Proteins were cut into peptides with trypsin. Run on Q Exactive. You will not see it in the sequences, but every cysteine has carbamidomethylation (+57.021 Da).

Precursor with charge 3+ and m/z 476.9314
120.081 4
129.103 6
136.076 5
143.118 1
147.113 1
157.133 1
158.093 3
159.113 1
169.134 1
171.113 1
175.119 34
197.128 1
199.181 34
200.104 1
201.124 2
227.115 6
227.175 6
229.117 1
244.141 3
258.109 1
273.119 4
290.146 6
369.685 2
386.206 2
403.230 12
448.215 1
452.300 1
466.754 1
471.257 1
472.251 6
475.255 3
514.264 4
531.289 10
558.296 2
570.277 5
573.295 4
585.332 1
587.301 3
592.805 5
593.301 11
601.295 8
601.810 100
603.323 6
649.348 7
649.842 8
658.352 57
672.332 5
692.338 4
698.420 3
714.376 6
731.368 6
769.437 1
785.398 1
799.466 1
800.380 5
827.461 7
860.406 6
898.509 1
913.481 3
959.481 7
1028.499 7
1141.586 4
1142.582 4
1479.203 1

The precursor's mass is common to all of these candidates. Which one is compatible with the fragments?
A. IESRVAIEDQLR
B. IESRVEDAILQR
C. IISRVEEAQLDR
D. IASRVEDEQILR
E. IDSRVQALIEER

C, IISRVEEAQLDR.

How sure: 99%
Fragment ions: y1 (175.119) | y2 (290.146) | y3 (403.230) | y4 (531.289) | y6 (731.368) | y7 (860.406) | y8 (959.481) | y9²⁺ (558.296) | y10²⁺ (601.810) | y11²⁺ (658.352) | b2 (227.175) | b6 (698.420) | b7 (827.461) | y1-NH3 (158.093) | y2-NH3 (273.119) | y3-NH3 (386.206) | y4-NH3 (514.264) | y10-H2O²⁺ (592.805) | y10-NH3²⁺ (593.301) | y11-H2O²⁺ (649.348) | y11-NH3²⁺ (649.842) | b4-H2O (452.300) | a2 (199.181) | a7 (799.466) | precursor-NH3³⁺ (471.257) | int(AQ) (200.104) | int(IS) (201.124) | int(VE) (229.117) | int(SR) (244.141) | int(SRVE) (472.251)